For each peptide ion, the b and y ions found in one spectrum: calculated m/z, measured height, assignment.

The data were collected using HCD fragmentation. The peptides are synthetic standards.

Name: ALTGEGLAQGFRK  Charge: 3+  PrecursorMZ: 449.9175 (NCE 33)
147.113 41 y(1)+
185.128 42 b(2)+
254.156 7 y(4)++
286.176 6 b(3)+
303.214 6 y(2)+
318.185 8 y(5)++
353.703 17 y(6)++
438.756 39 y(8)++
503.277 25 y(9)++
507.304 82 y(4)+
531.788 62 y(10)++
582.312 91 y(11)++
601.320 6 b(12)++
635.362 75 y(5)+
706.399 100 y(6)+
819.484 18 y(7)+
876.505 55 y(8)+
1005.548 10 y(9)+
1062.569 7 y(10)+

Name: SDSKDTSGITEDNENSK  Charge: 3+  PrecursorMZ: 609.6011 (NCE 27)
147.113 4 y(1)+
203.066 12 b(2)+
234.145 9 y(2)+
290.098 2 b(3)+
348.188 11 y(3)+
353.654 1 y(6)++
389.664 5 b(8)++
418.175 8 y(7)++
446.206 11 b(9)++
468.699 85 y(8)++
477.230 8 y(4)+
496.730 47 b(10)++
525.241 4 y(9)++
533.220 4 b(5)+
553.752 1 y(10)++
561.251 4 b(11)++
591.273 26 y(5)+
597.268 3 y(11)++
618.765 2 b(12)++
634.268 5 b(6)+
705.305 1 y(13)++
706.300 95 y(6)+
721.300 9 b(7)+
740.308 2 b(14)++
769.352 1 y(14)++
778.321 100 b(8)+
812.868 11 y(15)++
835.343 78 y(7)+
870.382 2 y(16)++
891.405 61 b(9)+
936.391 99 y(8)+
992.453 9 b(10)+
1049.475 1 y(9)+

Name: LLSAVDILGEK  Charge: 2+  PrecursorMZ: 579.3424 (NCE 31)
147.113 2 y(1)+
227.175 24 b(2)+
276.155 1 y(2)+
314.207 4 b(3)+
333.177 11 y(3)+
385.245 1 b(4)+
446.261 11 y(4)+
484.313 1 b(5)+
559.345 8 y(5)+
599.340 3 b(6)+
674.372 16 y(6)+
773.440 17 y(7)+
844.477 13 y(8)+
931.509 100 y(9)+
1044.594 9 y(10)+

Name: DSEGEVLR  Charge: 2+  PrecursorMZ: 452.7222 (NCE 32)
175.119 19 y(1)+
203.066 16 b(2)+
258.661 1 y(4)++
287.171 1 y(5)++
288.203 19 y(2)+
332.109 1 b(3)+
387.271 25 y(3)+
389.130 1 b(4)+
395.209 1 y(7)++
516.314 12 y(4)+
518.173 1 b(5)+
573.336 100 y(5)+
702.378 45 y(6)+
789.410 2 y(7)+

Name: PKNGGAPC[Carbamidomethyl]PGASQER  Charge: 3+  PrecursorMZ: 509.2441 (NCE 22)
175.119 1 y(1)+
226.155 4 b(2)+
260.130 1 y(4)++
295.648 1 y(5)++
304.162 1 y(2)+
311.669 7 b(7)++
372.685 97 y(7)++
391.684 81 b(8)++
432.220 3 y(3)+
440.211 3 b(9)++
452.701 1 y(8)++
468.721 8 b(10)++
501.227 38 y(9)++
504.240 18 b(11)++
519.252 18 y(4)+
525.278 23 b(6)+
547.756 2 b(12)++
590.289 11 y(5)+
647.311 15 y(6)+
676.307 2 b(14)++
714.836 2 y(14)++
744.363 100 y(7)+
782.361 29 b(8)+
904.394 2 y(8)+

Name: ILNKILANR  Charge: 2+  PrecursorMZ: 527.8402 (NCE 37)
175.119 48 y(1)+
227.175 28 b(2)+
289.162 3 y(2)+
341.218 2 b(3)+
357.735 10 y(6)++
360.199 25 y(3)+
414.756 16 y(7)++
469.313 10 b(4)+
471.298 10 y(8)++
473.283 88 y(4)+
582.397 7 b(5)+
586.367 100 y(5)+
714.462 41 y(6)+
828.505 91 y(7)+
941.589 13 y(8)+

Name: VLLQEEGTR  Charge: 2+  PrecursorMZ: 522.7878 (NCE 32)
175.119 4 y(1)+
213.160 62 b(2)+
231.619 1 y(4)++
276.167 1 y(2)+
326.244 5 b(3)+
333.188 14 y(3)+
360.170 5 y(6)++
416.712 10 y(7)++
454.302 1 b(4)+
462.231 18 y(4)+
473.254 2 y(8)++
583.345 1 b(5)+
591.273 49 y(5)+
719.332 64 y(6)+
832.416 100 y(7)+
945.500 13 y(8)+

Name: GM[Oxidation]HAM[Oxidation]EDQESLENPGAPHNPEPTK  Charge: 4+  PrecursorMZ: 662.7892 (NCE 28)
147.113 12 y(1)+
345.213 26 y(3)+
382.196 6 y(11)+++
402.636 15 b(7)++
460.235 16 y(8)++
466.665 18 b(8)++
495.754 4 y(9)++
524.265 12 y(10)++
531.187 19 b(9)++
560.196 6 b(5)+
571.309 14 y(5)+
572.791 100 y(11)++
574.703 16 b(10)++
629.812 44 y(12)++
685.352 27 y(6)+
689.238 8 b(6)+
694.334 43 y(13)++
750.876 36 y(14)++
794.392 45 y(15)++
804.265 14 b(7)+
822.410 6 y(7)+
858.913 15 y(16)++
919.463 37 y(8)+
932.324 10 b(8)+
990.500 5 y(9)+
1061.366 8 b(9)+
1144.575 18 y(11)+

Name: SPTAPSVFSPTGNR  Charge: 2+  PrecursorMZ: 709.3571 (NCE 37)
175.119 6 y(1)+
185.092 23 b(2)+
286.140 18 b(3)+
289.162 1 y(2)+
346.183 2 y(3)+
357.177 8 b(4)+
447.231 1 y(4)+
454.230 1 b(5)+
531.272 3 y(10)++
541.262 1 b(6)+
544.284 16 y(5)+
566.791 1 y(11)++
631.316 18 y(6)+
640.330 1 b(7)+
778.384 27 y(7)+
877.453 9 y(8)+
964.485 17 y(9)+
1061.537 100 y(10)+
1132.575 11 y(11)+
1233.622 10 y(12)+
1243.595 1 b(13)+